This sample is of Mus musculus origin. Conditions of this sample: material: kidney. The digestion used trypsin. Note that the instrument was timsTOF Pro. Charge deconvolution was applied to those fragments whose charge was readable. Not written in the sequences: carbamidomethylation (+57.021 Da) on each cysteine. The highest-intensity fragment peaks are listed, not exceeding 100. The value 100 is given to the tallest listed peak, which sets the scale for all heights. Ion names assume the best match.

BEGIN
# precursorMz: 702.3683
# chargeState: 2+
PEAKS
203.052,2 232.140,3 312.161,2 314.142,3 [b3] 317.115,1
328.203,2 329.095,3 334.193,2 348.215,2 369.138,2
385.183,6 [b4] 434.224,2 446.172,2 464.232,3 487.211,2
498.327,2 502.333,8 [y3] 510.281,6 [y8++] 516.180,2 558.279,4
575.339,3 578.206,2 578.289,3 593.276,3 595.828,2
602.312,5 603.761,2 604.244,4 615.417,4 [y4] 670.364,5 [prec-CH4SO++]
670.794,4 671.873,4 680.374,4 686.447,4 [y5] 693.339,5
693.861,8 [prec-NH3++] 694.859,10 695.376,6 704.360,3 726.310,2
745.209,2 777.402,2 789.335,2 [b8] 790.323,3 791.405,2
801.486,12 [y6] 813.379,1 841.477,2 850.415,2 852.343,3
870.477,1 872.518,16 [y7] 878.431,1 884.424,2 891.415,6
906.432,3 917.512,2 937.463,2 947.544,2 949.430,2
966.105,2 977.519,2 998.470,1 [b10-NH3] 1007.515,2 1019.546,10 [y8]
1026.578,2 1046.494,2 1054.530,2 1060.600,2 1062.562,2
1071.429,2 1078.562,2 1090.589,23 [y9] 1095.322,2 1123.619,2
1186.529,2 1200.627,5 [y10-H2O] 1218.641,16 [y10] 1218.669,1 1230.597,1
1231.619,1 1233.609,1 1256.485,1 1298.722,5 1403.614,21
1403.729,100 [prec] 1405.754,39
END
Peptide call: NAQAM[Oxidation]ADALLK[hydroxyisobutyryl]R [0.90]
Modifications: oxidation on M5 and hydroxyisobutyrylation on K11 | Molecular formula: C58H102N18O20S | Theoretical neutral mass: 1402.7238 Da | Precursor error: -1.3 ppm | Explained intensity: 49% | Bond coverage: 8 of 11 | Measured neutral mass: 1402.722 Da | Stretches of unproven order: N1-A2, L10-R12